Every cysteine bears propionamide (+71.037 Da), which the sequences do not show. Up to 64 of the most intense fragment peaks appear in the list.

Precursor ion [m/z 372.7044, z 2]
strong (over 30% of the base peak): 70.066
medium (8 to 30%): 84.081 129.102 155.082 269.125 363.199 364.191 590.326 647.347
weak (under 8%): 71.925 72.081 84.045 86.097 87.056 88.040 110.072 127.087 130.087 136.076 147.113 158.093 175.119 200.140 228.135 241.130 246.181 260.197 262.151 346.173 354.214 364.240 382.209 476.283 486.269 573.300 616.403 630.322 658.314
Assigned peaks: 70.066 -> imm. P, 86.097 -> imm. L/I, 87.056 -> imm. N, 127.087 -> a2+, 155.082 -> b2+, 158.093 -> y1-NH3+, 175.119 -> y1+, 200.140 -> NI-CO internal, 228.135 -> NI internal, 241.130 -> a3+, 262.151 -> y2+, 269.125 -> b3+, 346.173 -> y3-NH3+, 354.214 -> a4+, 363.199 -> y3+, 364.191 -> prec-NH3++, 382.209 -> b4+, 476.283 -> y4+, 573.300 -> y5-NH3+, 590.326 -> y5+, 630.322 -> y6-NH3+, 647.347 -> y6+
Best match: PGNITSR
Conf.: 0.99
Precursor mass error: +2.2 ppm
Intensity explained: 79%
Backbone bonds with an ion: 6 of 6
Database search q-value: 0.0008
Source protein: Acetyl-CoA acyltransferase 1 (ACAA1, Q3ZC41)
Termini: one end was not made by the enzyme
Order not fixed by the main ion series: none

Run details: This sample is of Bos taurus origin. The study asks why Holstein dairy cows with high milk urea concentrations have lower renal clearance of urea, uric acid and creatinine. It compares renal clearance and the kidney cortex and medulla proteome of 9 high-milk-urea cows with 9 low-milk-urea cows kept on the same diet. Sample details: strain: German Holstein; material: kidney cortex and medulla; medium: total mixed ration, 15% crude protein. Cleavage enzyme: trypsin. Instrument of acquisition: Q Exactive HF.